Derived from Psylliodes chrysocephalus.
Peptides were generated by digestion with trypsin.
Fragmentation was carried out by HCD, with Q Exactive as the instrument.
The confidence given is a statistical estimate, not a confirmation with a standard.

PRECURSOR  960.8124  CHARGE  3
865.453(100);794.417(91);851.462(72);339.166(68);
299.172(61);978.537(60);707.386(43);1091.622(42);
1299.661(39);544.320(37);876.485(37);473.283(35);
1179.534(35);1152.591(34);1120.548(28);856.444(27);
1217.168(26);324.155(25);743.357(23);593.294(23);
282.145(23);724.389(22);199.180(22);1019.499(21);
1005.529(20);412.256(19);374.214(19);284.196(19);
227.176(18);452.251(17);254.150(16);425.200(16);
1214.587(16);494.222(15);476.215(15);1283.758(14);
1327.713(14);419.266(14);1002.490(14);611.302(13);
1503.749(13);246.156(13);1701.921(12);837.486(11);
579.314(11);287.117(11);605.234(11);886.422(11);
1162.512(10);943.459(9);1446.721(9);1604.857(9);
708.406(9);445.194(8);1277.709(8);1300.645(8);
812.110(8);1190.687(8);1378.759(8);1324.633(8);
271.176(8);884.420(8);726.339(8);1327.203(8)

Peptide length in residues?
The peptide has 26 residues.

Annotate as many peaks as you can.
246.16 = y2 | 374.21 = y3 | 473.28 = y4 | 544.32 = y5 | 707.39 = y6 | 794.42 = y7 | 865.45 = y8 | 978.54 = y9 | 1091.62 = y10 | 1190.69 = y11 | 1378.76 = y13 | 1604.86 = y15 | 1701.92 = y16 | 851.46 = y16²⁺ | 299.17 = b3 | 412.26 = b4 | 743.36 = b7 | 856.44 = b8 | 1019.50 = b9 | 1179.53 = b10 | 282.15 = b3-NH3 | 1162.51 = b10-NH3 | 271.18 = a3 | 199.18 = IL-CO internal | 227.18 = IL internal | 324.16 = PPE internal | 425.20 = PPET internal | 445.19 = LSDE internal | 611.30 = PPETSV internal

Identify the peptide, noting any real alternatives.
NAILSDEIYC[+57.0215]PPETSVLLASYAVQAR - probable